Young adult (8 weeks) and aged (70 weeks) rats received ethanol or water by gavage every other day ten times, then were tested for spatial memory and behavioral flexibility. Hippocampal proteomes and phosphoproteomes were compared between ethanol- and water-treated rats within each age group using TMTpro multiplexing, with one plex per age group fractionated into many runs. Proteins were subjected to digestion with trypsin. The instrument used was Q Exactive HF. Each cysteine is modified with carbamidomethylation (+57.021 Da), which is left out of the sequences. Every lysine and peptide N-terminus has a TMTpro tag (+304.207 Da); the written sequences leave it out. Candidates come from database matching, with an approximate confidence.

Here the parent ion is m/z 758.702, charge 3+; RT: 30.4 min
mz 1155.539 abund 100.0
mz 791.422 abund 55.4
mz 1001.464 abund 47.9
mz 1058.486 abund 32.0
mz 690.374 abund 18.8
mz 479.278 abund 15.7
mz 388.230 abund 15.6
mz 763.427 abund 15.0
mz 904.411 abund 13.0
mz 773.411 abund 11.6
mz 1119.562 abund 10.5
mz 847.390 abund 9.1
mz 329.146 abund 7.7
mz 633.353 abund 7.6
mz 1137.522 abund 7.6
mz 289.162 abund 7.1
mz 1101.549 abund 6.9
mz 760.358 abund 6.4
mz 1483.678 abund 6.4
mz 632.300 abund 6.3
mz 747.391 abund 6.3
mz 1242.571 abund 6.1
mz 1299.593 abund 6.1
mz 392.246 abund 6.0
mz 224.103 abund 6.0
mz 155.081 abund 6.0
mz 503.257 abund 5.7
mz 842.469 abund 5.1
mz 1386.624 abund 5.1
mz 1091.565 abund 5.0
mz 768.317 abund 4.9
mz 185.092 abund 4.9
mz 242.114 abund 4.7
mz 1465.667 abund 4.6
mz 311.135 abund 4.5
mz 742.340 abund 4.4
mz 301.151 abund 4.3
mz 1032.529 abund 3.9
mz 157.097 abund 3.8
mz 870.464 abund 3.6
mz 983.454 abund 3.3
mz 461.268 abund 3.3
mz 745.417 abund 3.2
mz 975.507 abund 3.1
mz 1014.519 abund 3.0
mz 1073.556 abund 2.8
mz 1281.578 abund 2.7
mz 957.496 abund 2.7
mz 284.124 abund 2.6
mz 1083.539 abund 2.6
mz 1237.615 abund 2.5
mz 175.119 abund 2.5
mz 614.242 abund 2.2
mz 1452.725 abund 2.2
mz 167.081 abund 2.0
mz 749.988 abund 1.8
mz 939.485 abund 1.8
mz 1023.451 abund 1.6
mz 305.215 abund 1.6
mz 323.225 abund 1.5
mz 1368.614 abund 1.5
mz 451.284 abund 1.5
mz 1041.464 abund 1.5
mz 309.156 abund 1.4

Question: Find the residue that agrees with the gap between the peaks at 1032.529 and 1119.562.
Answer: The spacing comes out at 87.033. That corresponds to serine (S), residue mass 87.032.

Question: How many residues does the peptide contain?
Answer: The peptide is 22 residues long.

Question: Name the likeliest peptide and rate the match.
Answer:
  SSPGGTPSGSPGPGSQEDVGGR (firm)

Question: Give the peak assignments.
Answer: y1 = 175.119, y3 = 289.162, y4 = 388.230, y5 = 503.257, y6 = 632.300, y7 = 760.358, y8 = 847.390, y9 = 904.411, y10 = 1001.464, y11 = 1058.486, y12 = 1155.539, y13 = 1242.571, y14 = 1299.593, y15 = 1386.624, y16 = 1483.678, y16^2+ = 742.340, b1 = 392.246, b2 = 479.278, b4 = 633.353, b5 = 690.374, b6 = 791.422, b8 = 975.507, b9 = 1032.529, b10 = 1119.562, y10-H2O = 983.454, y11-NH3 = 1041.464, y12-H2O = 1137.522, y14-H2O = 1281.578, y15-H2O = 1368.614, y16-H2O = 1465.667, b2-H2O = 461.268, b6-H2O = 773.411, b7-H2O = 870.464, b8-H2O = 957.496, b9-H2O = 1014.519, b10-H2O = 1101.549, a2 = 451.284, a6 = 763.427, a10 = 1091.565, internal PG = 155.081, internal VG = 157.097, internal SP-H2O = 167.081, internal SP = 185.092, internal SPG-H2O = 224.103, internal SPG = 242.114, internal PGPG = 309.156, internal PSGS = 329.146, internal PGSQED = 614.242, tag ion = 305.215

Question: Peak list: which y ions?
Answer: y1, y3, y4, y5, y6, y7, y8, y9, y10, y11, y12, y13, y14, y15 and y16.